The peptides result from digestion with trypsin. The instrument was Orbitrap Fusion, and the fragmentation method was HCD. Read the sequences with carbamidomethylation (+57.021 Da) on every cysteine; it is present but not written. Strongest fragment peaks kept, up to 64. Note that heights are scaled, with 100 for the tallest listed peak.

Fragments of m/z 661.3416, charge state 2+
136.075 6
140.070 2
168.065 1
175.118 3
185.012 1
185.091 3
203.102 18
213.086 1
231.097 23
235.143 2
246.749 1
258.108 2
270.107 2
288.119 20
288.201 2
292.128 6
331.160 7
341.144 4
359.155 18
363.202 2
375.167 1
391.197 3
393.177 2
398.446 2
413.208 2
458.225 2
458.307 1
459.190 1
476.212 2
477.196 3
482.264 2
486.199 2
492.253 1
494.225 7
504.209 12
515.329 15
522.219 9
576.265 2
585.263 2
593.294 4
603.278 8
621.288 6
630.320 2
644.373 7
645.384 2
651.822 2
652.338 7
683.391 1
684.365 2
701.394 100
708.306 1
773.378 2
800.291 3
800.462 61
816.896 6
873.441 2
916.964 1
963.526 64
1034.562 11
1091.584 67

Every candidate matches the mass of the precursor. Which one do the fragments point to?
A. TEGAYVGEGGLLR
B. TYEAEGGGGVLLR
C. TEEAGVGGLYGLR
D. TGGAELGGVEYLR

TEGAYVGEGGLLR, listed as A. Matching b and y ions: 16 for A, 2 for B, 4 for C and 2 for D.

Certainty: 99%
Annotation: {"imm(Y)": 136.075, "y1+": 175.118, "a2+": 203.102, "b2-H2O+": 213.086, "b2+": 231.097, "int. EGA": 258.108, "b3-H2O+": 270.107, "b3+": 288.119, "y2+": 288.201, "int. GAY": 292.128, "a4+": 331.160, "b4-H2O+": 341.144, "b4+": 359.155, "int. GAYV": 391.197, "y4+": 458.307, "y9++": 482.264, "a5+": 494.225, "b5-H2O+": 504.209, "y5+": 515.329, "b5+": 522.219, "a6+": 593.294, "b6-H2O+": 603.278, "b6+": 621.288, "y6+": 644.373, "parent-H2O++": 652.338, "y7-NH3+": 684.365, "y7+": 701.394, "y8+": 800.462, "y9+": 963.526, "y10+": 1034.562, "y11+": 1091.584}